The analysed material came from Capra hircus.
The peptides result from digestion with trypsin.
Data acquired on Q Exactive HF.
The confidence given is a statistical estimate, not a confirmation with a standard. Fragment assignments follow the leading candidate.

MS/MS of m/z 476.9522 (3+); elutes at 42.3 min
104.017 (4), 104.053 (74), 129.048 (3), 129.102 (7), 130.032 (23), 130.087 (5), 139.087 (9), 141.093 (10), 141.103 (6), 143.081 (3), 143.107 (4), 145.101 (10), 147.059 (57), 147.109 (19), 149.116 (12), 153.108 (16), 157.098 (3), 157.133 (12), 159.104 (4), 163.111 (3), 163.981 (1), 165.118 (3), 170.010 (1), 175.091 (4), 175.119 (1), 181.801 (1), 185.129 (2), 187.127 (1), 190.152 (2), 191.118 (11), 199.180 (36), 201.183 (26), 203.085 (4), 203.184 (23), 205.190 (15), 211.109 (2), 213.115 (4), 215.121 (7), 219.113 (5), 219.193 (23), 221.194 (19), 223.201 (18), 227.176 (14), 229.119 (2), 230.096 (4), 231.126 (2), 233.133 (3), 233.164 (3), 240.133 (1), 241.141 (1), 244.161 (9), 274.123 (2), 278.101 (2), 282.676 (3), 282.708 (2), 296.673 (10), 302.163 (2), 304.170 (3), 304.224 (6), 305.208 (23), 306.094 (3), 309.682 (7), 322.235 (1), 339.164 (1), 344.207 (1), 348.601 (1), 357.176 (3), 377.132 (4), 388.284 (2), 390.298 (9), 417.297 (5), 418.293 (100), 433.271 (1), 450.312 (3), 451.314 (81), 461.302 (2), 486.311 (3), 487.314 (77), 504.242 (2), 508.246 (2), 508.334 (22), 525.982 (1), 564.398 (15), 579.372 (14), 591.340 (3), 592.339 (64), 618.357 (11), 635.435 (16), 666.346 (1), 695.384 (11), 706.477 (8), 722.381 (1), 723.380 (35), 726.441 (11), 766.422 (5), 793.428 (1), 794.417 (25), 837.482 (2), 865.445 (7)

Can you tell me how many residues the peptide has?
It has 7 residues.

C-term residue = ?
Lysine, symbol K.

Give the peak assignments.
104.05 Imm-M, 305.21 cleaved tag, 377.13 internal C[Propionamide]MA, 390.30 a1+, 418.29 b1+, 451.31 y1+, 564.40 y2+, 592.34 b2+, 635.44 y3+, 695.38 a3+, 706.48 y4+, 723.38 b3+, 766.42 a4+, 794.42 b4+, 865.45 b5+

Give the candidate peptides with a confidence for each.
[iTRAQ8plex]-LC[Propionamide]MAALK[iTRAQ8plex] (good)

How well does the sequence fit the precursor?
The calculated m/z is 476.9557, so the error is -7.4 ppm.

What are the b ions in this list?
b1, b2, b3, b4 and b5.

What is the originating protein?
Vitamin D-binding protein (GC, Q3MHN5, Bos taurus), residues 121 to 127; it is shared, with other genes numbering 1.

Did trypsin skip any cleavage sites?
Missed sites: 0.